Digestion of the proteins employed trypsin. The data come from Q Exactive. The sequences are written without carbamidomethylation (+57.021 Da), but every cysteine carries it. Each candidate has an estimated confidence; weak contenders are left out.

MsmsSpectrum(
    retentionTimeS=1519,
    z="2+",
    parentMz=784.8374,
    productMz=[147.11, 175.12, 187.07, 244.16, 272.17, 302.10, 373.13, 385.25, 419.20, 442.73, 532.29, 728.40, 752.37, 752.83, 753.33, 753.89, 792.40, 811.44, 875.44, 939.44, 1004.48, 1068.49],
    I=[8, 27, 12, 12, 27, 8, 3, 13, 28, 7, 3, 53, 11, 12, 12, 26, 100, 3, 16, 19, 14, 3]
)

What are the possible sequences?
1. ADGEQEM(ox)PYIM(ox)PR - 0.99

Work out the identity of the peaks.
y_1 175.12, b_2 187.07, y_2 272.17, int(DGE) 302.10, b_4 373.13, y_3 419.20, y_4 532.29, y_6-CH4SO 728.40, y_6 792.40, y_7-CH4SO 875.44, y_7 939.44, y_8-CH4SO 1004.48, y_8 1068.49

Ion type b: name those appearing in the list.
b2 and b4.

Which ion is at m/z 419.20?
The ion y_3 gives the peak at m/z 419.20; it corresponds to the last 3 residues (MPR), charge 1+.

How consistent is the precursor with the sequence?
By calculation the m/z is 784.8396, which means an error of -2.8 ppm.